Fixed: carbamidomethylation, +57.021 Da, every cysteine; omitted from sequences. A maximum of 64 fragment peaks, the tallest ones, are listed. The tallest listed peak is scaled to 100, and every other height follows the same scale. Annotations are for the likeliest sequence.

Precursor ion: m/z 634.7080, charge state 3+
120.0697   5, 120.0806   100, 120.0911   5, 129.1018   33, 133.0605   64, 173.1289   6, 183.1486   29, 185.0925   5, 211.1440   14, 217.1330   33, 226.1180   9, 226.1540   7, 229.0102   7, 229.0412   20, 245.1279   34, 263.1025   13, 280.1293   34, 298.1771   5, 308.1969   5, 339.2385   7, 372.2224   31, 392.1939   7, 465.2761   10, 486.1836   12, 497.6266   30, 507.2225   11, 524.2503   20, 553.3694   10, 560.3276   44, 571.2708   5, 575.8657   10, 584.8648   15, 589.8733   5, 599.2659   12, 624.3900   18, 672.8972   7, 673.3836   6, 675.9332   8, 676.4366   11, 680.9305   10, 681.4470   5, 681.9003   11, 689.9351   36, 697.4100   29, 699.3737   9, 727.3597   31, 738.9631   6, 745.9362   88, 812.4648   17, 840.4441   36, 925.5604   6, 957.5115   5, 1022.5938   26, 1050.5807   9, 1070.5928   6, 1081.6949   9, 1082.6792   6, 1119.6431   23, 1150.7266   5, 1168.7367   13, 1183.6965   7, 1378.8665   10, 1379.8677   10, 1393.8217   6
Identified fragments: 133.0605 = y1 +N, 280.1293 = y2 +F, 524.2503 = y4 +PF, 226.1540 = b2 +KP, 339.2385 = b3 +L, 553.3694 = b5 +TI, 1081.6949 = b10, 1168.7367 = b11 +S, 584.8648 = b11(2+), 1378.8665 = b13 +PI, 689.9351 = b13(2+), 263.1025 = y2-NH3, 507.2225 = y4-NH3, 1150.7266 = b11-H2O, 575.8657 = b11-H2O(2+), 624.3900 = b12-H2O(2+), 680.9305 = b13-H2O(2+), 298.1771 = SPI internal, 308.1969 = PIP internal, 392.1939 = PFF internal, 120.0806 = F immonium, 1379.8677 = b13 M+1
Candidate sequences:
1. KPLTIKSITVSPIPFFN (99%)
Modified residues: none; Calculated monoisotopic mass: 1901.1026 Da; Precursor mass error: -0.2 ppm; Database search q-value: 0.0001; Protein: Auxilin (DNAJC6, O75061); Residues: 229-245; Organism: Homo sapiens; Order not shown by the fragments: K1-P2, T4-I5, K6-V10, P12-I13, P14-F15

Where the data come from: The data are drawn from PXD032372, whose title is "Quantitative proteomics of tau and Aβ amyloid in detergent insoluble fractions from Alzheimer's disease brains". Species of origin: Homo sapiens. Enzyme: Lys-N. Spectra from Orbitrap Eclipse, fragmentation method HCD.